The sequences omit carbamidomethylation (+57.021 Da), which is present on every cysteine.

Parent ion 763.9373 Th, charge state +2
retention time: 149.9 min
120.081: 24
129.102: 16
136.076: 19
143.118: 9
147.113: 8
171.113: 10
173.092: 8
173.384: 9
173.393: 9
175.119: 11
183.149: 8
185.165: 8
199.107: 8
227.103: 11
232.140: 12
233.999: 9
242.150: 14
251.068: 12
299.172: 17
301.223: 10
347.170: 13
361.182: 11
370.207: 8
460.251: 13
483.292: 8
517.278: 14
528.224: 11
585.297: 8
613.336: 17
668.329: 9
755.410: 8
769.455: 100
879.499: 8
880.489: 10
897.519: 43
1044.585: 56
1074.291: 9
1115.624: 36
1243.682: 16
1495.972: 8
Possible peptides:
- LGIQAFQPVLVEGR	0.99
Modified residues: none
Mass error: -1.1 ppm
Explained intensity: 68%
Bonds covered: 10 of 13
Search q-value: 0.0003
Precursor neutral mass: 1525.860 Da
Fragment annotation: [(769.455, "y7"), (1044.585, "y9"), (897.519, "y8"), (1115.624, "y10"), (120.081, "immonium F"), (613.336, "b6-NH3"), (299.172, "int GIQ"), (1243.682, "y11"), (242.150, "int IQ"), (347.170, "int QAF"), (460.251, "y4"), (232.140, "y2"), (361.182, "y3"), (175.119, "y1"), (171.113, "b2"), (880.489, "y8-NH3"), (143.118, "a2"), (370.207, "int GIQA"), (879.499, "y8-H2O"), (483.292, "b5")]

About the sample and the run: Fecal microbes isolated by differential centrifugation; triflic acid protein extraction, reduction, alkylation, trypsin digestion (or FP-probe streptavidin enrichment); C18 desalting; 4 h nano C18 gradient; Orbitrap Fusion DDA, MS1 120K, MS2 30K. Conditions of this sample: organism: human gut microbiota; material: fecal microbes (stool). Peptides were produced with trypsin as the protease. Acquisition: HCD on Orbitrap Fusion.